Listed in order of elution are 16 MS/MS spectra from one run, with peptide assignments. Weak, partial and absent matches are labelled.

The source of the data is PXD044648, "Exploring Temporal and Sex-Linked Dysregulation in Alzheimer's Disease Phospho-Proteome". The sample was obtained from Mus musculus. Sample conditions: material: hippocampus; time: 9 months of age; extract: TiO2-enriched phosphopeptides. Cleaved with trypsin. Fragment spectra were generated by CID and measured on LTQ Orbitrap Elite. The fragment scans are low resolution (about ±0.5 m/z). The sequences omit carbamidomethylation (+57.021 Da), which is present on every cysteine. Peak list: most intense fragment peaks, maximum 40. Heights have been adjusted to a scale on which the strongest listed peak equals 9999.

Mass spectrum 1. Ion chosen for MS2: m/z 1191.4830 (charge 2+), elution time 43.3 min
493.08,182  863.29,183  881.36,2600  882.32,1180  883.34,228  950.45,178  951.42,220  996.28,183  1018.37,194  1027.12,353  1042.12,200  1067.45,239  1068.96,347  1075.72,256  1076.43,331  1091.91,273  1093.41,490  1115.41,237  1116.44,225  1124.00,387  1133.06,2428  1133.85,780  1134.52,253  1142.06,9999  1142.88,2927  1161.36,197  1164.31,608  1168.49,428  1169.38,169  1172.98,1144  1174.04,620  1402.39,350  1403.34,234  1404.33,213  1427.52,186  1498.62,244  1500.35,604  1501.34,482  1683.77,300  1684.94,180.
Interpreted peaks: y8 = 881.36; y10 +AD = 1067.45; y11 +T = 1168.49; b14 = 1500.35; b11-H3PO4 = 1115.41; b14-H3PO4 = 1402.39; precursor-H3PO4++ = 1142.06; y8 isotope = 882.32; y11 isotope = 1169.38; b14-H3PO4 isotope = 1403.34; b14 isotope = 1501.34
Suggested sequence: AES(ph)ESDGQAEETADPQSLHSGR via the M+1 peak
Estimated confidence: 0.35
Other possibilities: AESES(ph)DGQAEETADPQSLHSGR via the M+1 peak 0.30; AESESDGQAEET(ph)ADPQSLHSGR via the M+1 peak 0.20; none of these 0.15
From protein: Eukaryotic translation initiation factor 4 gamma 3 (Eif4g3, Q80XI3)

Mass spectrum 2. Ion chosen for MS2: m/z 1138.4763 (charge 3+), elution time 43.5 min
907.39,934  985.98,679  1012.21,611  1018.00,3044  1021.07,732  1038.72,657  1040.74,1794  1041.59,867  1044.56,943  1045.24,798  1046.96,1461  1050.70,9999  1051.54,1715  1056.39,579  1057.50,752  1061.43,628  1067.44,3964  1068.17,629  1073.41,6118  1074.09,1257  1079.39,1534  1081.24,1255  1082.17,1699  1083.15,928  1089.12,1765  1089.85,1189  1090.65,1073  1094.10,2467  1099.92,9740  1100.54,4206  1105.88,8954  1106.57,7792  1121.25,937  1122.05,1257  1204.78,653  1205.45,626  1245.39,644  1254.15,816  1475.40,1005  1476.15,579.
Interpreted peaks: b9 = 1106.57; y19++ or b18++ = 1089.85; precursor-H3PO4+++ = 1105.88
Suggested sequence: EELETCMVNQS(ph)PGCPDYSILSFMGAFHGR via the M+1 peak
Estimated confidence: 0.15
Other possibilities: YRHLGSEDDETNDEESSTEIPQFSSCSHR via the M+1 peak 0.10; EELETCMVNQSPGCPDYSILS(ph)FMGAFHGR via the M+1 peak 0.05; none of these 0.70

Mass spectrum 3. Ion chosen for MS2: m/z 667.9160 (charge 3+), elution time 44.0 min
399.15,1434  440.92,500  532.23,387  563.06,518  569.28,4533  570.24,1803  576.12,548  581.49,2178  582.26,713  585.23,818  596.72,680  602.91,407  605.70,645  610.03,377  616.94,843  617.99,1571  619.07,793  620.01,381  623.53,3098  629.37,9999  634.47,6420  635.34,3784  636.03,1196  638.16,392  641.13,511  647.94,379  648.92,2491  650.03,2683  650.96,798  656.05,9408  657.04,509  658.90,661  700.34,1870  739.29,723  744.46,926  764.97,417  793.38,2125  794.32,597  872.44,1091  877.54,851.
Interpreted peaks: y10++ = 581.49; y11++ +A = 616.94; y12++ +S(ph) = 700.34; y13++ +E = 764.97; y14++ +G = 793.38; y16++ +GT = 872.44; y10-H3PO4++ = 532.23; y14-H3PO4++ = 744.46; b4-H2O = 399.15; b6-H2O = 585.23; b13-H3PO4++ = 596.72
Suggested sequence: EEGTGES(ph)AGGS(ph)PARS(ph)LTR
Estimated confidence: 0.55
Other possibilities: EEGTGES(ph)AGGS(ph)PARSLT(ph)R 0.30; EEGTGES(ph)AGGSPARS(ph)LT(ph)R 0.05
From protein: Syntaphilin (Snph, Q80U23)

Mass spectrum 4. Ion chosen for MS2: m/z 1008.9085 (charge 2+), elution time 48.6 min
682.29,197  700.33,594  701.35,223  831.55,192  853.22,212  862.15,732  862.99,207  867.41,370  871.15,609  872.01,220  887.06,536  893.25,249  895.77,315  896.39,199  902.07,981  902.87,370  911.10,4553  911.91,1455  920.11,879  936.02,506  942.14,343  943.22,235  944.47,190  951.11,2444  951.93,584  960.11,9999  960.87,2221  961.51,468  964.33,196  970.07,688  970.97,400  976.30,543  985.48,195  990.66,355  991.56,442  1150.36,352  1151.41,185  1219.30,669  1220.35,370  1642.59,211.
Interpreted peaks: y6 = 700.33; y7 +S(ph) = 867.41; b9 = 1150.36; b13 = 1642.59; y6-H2O = 682.29; b10-H3PO4 = 1219.30; b15-H3PO4++ = 887.06; precursor-H3PO4++ = 960.11; y6 isotope = 701.35; b9 isotope = 1151.41; b10-H3PO4 isotope = 1220.35
Suggested sequence: SS(ph)RRS(ph)SSELS(ph)PEVVEK
Estimated confidence: 0.15
Other possibilities: SSRRSS(ph)S(ph)ELS(ph)PEVVEK 0.15; S(ph)SRRS(ph)SSELS(ph)PEVVEK 0.10; S(ph)S(ph)RRSSSELS(ph)PEVVEK 0.10; none of these 0.50

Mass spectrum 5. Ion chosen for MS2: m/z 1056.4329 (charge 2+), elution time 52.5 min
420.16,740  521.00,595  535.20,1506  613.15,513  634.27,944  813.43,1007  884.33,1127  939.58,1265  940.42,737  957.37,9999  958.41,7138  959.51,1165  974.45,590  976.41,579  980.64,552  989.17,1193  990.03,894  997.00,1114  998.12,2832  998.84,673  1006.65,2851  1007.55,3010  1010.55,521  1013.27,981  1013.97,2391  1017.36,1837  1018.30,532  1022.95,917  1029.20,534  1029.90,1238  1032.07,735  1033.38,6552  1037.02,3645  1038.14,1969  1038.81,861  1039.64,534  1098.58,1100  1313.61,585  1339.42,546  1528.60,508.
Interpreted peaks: y5 = 613.15; y7 +SL = 813.43; y8 +A = 884.33; y10 +DV = 1098.58; y12 +SQ = 1313.61; y14 +SQ = 1528.60; b9 = 1013.27; y17-H2O++ = 939.58
Suggested sequence: QSS(ph)VTSQSQDVASLSS(ph)PSR via the M+1 peak
Estimated confidence: 0.20
Other possibilities: QS(ph)SVTSQSQDVASLSS(ph)PSR via the M+1 peak 0.15; QSS(ph)VTSQSQDVASLSSPS(ph)R via the M+1 peak 0.05; QS(ph)SVTSQSQDVASLSSPS(ph)R via the M+1 peak 0.05; none of these 0.55

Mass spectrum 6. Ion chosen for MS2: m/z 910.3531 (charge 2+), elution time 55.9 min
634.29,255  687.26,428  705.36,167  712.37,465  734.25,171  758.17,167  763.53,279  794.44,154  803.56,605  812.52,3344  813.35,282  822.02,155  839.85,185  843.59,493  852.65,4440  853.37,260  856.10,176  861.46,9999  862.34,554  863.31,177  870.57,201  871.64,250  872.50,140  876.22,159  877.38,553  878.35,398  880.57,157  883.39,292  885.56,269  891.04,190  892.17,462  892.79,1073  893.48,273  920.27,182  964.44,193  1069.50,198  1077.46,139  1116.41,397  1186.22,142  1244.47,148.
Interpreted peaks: -
Suggested sequence: none found

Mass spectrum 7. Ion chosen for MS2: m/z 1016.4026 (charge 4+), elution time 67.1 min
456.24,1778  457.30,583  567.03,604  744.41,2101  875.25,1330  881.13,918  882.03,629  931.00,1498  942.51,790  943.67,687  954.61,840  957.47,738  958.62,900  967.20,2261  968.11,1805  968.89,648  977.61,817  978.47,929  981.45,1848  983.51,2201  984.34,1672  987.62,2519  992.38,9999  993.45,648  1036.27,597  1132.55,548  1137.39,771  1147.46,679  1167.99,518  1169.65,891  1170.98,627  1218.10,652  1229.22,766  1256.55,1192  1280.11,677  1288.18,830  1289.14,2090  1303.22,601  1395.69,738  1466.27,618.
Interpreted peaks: y4 = 456.24; y10 = 1132.55; y10++ = 567.03; y22+++ = 875.25; y23++ +S(ph) = 1395.69; y23+++ = 931.00; y24+++ +A = 954.61; y25+++ +A = 978.47; y30+++ = 1169.65; b8 = 957.47; y22-H2O++ = 1303.22; b12-NH3 = 1256.55; b18-H3PO4++ = 981.45; b23-H3PO4++ = 1288.18; y13++ or y19+++ = 744.41; precursor-H3PO4++++ = 992.38; y4 isotope = 457.30
Suggested sequence: VVETQWDVSSAAS(ph)PES(ph)PEECARPEEPAS(ph)PEDPPSR
Estimated confidence: 0.45
Other possibilities: none of these 0.55

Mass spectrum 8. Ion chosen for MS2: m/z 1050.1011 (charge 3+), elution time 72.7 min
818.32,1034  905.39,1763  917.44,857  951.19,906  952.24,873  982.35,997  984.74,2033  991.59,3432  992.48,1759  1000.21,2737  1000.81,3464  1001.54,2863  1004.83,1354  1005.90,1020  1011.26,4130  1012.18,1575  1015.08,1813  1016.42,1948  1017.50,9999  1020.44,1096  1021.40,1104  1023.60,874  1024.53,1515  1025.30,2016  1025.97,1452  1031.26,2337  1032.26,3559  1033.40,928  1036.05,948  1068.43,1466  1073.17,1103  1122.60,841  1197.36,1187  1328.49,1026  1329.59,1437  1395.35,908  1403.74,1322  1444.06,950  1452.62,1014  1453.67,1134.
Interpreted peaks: y7 = 818.32; y8 +S = 905.39; y9 +Y = 1068.43; y10 +E = 1197.36; y11 +M = 1328.49; b8 = 1024.53; b17-H3PO4++ = 991.59; b18-H3PO4++ = 1073.17; b24-H3PO4++ = 1403.74; precursor-H3PO4+++ = 1017.50
Suggested sequence: LEETEVRS(ph)VAS(ph)NQSEMEYSSLQDMPK via the M+1 peak
Estimated confidence: 0.20
Other possibilities: LEETEVRS(ph)VASNQS(ph)EMEYSSLQDMPK via the M+1 peak 0.20; LEETEVRSVAS(ph)NQS(ph)EMEYSSLQDMPK via the M+1 peak 0.15; LEET(ph)EVRSVASNQS(ph)EMEYSSLQDMPK via the M+1 peak 0.10; none of these 0.35

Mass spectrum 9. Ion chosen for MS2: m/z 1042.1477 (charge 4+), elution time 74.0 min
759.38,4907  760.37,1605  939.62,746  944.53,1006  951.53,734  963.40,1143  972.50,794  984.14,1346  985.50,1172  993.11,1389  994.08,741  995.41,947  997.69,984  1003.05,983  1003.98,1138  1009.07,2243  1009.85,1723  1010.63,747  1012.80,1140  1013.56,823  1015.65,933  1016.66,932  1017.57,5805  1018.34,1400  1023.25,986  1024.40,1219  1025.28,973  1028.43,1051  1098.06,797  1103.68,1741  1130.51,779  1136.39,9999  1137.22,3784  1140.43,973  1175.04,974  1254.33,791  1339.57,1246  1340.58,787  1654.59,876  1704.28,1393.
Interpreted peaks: -
Suggested sequence: unidentified

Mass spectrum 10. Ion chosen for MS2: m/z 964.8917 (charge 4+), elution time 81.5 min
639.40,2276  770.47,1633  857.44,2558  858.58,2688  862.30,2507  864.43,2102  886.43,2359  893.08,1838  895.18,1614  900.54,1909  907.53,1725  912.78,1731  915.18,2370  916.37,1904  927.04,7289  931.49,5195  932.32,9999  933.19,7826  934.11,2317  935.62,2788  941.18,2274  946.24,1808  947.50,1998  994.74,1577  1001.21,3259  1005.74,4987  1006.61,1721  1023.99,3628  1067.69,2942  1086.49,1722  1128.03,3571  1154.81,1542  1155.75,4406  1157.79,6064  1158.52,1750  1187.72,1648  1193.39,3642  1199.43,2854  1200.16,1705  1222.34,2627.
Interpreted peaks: y5 = 639.40; y6 +M = 770.47; y7 +S = 857.44; b11 = 1193.39; b19++ = 1001.21; b23++ = 1154.81; b26+++ +GFA = 862.30; b33+++ = 1128.03; b35+++ +TL = 1199.43; b17-H3PO4++ or b16++ = 895.18
Suggested sequence: S(ph)SSRGSSEAS(ph)PSRDAS(ph)PGGPGGPGFASTDISMYTLSR
Estimated confidence: 0.10
Other possibilities: SSS(ph)RGSSEAS(ph)PSRDAS(ph)PGGPGGPGFASTDISMYTLSR 0.10; SS(ph)SRGSSEAS(ph)PSRDAS(ph)PGGPGGPGFASTDISMYTLSR 0.10; SSSRGS(ph)SEAS(ph)PSRDAS(ph)PGGPGGPGFASTDISMYTLSR 0.10; none of these 0.60

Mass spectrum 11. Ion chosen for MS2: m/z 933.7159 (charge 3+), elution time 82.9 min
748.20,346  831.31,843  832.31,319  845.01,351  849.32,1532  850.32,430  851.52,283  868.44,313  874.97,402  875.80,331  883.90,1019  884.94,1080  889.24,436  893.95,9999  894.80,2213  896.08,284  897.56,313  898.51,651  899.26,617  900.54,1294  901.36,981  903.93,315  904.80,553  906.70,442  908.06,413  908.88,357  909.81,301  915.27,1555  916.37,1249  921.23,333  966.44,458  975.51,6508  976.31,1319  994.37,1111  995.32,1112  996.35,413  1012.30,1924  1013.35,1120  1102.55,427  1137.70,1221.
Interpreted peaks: y14++ = 893.95; y15++ +Y = 975.51; y18++ +PNL = 1137.70; b7 = 849.32; b8 +Y = 1012.30; y14-H2O++ = 884.94; b7-H2O = 831.31; b8-H2O = 994.37; b8-NH3 = 995.32; b7 isotope = 850.32; b8-NH3 isotope = 996.35; b8 isotope = 1013.35
Suggested sequence: YTPYPNLYPDQS(ph)PSEDWTMEER via the M+1 peak
Estimated confidence: 0.80
Other possibilities: YTPYPNLYPDQSPS(ph)EDWTMEER via the M+1 peak 0.10

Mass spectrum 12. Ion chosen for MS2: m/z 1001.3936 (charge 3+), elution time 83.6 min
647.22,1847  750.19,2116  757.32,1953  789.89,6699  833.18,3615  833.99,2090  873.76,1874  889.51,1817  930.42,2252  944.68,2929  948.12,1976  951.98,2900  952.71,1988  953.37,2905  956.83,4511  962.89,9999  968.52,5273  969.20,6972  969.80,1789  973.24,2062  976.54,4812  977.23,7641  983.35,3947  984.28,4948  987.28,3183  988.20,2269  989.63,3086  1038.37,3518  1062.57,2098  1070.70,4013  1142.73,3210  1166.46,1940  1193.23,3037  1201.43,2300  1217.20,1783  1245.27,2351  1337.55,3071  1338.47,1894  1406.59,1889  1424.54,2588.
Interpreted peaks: y11++ = 647.22; y14++ +PST = 789.89; y15++ +S = 833.18; y18++ +PPL = 987.28; y19++ +S(ph) = 1070.70; y21++ +GS = 1142.73; y22++ +T = 1193.23; b12 = 1337.55; b13 +S = 1424.54; y17-H3PO4++ = 889.51; b13-H2O = 1406.59; b19-H3PO4++ = 962.89; precursor-H3PO4+++ = 969.20; b12 isotope = 1338.47
Suggested sequence: GYSYFTGSS(ph)PPLSPSTPSES(ph)PTFS(ph)PGK
Estimated confidence: 0.60
Other possibilities: GYSYFTGSS(ph)PPLSPSTPS(ph)ESPTFS(ph)PGK 0.05; GYSYFTGSS(ph)PPLSPST(ph)PSESPTFS(ph)PGK 0.05; GYSYFTGSS(ph)PPLSPSTPSESPT(ph)FS(ph)PGK 0.05; none of these 0.25

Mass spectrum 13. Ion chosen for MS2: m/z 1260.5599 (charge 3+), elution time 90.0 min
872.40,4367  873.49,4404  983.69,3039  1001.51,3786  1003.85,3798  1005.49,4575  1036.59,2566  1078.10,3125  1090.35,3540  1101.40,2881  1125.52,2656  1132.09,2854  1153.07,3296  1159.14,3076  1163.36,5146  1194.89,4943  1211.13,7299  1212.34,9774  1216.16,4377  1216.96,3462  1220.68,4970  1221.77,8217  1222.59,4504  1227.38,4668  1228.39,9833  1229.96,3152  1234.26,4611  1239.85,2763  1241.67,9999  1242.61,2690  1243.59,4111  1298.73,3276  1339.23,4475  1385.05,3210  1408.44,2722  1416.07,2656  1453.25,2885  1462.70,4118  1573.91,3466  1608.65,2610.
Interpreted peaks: y8 = 872.40; y9 +E = 1001.51; y12 +PAE = 1298.73; b9 = 1036.59; b29++ = 1608.65; precursor-H3PO4+++ = 1227.38
Suggested sequence: LISDFEDTDGEGGAYT(ph)DNELEEPAEEPLVSSITR via the M+1 peak
Estimated confidence: 0.25
Other possibilities: LISDFEDTDGEGGAY(ph)TDNELEEPAEEPLVSSITR via the M+1 peak 0.15; LIS(ph)DFEDTDGEGGAYTDNELEEPAEEPLVSSITR via the M+1 peak 0.10; ENGSVEDKCRDGKPY(ph)VSDSPGQMVSNGVMSTAAVK 0.10; none of these 0.40

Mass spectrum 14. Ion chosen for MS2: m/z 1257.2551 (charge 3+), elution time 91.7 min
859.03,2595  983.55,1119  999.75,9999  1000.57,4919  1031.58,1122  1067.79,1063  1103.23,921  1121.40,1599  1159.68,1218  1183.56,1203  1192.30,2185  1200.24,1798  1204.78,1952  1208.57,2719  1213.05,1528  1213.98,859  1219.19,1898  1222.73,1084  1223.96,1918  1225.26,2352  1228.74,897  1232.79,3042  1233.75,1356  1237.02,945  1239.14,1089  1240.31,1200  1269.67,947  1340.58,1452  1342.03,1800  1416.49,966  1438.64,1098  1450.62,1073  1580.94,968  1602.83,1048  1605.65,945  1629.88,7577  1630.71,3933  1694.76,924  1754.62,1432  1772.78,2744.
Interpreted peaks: y16++ = 859.03; y19++ +PAL = 999.75; y30++ = 1580.94; y25-H3PO4++ = 1269.67; b24-H3PO4++ = 1204.78
Suggested sequence: EATPLPPPENSSS(ph)PSSLPALGPLWTTNEEGGEAVEK via the M+1 peak
Estimated confidence: 0.25
Other possibilities: EATPLPPPENSS(ph)SPSSLPALGPLWTTNEEGGEAVEK via the M+1 peak 0.05; EAT(ph)PLPPPENSSSPSSLPALGPLWTTNEEGGEAVEK via the M+1 peak 0.05; EATPLPPPENSSSPSS(ph)LPALGPLWTTNEEGGEAVEK via the M+1 peak 0.05; none of these 0.60

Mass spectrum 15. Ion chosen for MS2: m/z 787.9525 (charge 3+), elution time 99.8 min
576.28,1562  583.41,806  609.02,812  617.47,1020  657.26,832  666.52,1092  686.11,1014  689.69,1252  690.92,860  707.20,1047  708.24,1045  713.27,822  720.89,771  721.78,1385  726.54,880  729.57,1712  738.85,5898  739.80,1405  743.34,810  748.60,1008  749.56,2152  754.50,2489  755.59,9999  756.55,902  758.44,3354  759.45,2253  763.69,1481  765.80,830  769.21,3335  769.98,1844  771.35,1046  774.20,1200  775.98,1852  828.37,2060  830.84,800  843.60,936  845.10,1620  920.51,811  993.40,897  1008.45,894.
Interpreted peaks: y5 = 576.28; y6 +M = 707.20; b14++ = 828.37; b15-H3PO4++ = 845.10; precursor-H3PO4+++ = 755.59
Suggested sequence: S(ph)PESLS(ph)S(ph)PAMEDLAMEWGGK
Estimated confidence: 0.25
Other possibilities: S(ph)PES(ph)LSS(ph)PAMEDLAMEWGGK 0.20; S(ph)PES(ph)LS(ph)SPAMEDLAMEWGGK 0.05; none of these 0.50

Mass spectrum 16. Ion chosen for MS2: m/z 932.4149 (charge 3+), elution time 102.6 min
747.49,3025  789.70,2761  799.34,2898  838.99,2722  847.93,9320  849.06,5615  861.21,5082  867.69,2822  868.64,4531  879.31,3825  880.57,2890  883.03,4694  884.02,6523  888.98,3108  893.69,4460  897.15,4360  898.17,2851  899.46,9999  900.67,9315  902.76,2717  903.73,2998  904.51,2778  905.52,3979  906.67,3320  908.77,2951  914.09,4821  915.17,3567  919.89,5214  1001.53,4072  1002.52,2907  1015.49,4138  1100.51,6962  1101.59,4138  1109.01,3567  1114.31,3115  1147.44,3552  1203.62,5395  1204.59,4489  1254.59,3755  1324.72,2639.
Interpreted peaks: y8 = 1001.53; y9 +V = 1100.51; y15++ = 880.57; b15++ = 847.93; b20++ = 1147.44; b21++ +L = 1203.62; b15-H2O++ = 838.99; b23++ or y11-NH3 = 1324.72; precursor-H3PO4+++ = 899.46; y8 isotope = 1002.52; y9 isotope = 1101.59
Suggested sequence: LS(ph)NGS(ph)IDSTDDTSQIVELQELLEK via the M+1 peak
Estimated confidence: 0.10
Other possibilities: LSNGS(ph)IDS(ph)TDDTSQIVELQELLEK via the M+1 peak 0.10; LS(ph)NGSIDS(ph)TDDTSQIVELQELLEK via the M+1 peak 0.05; none of these 0.75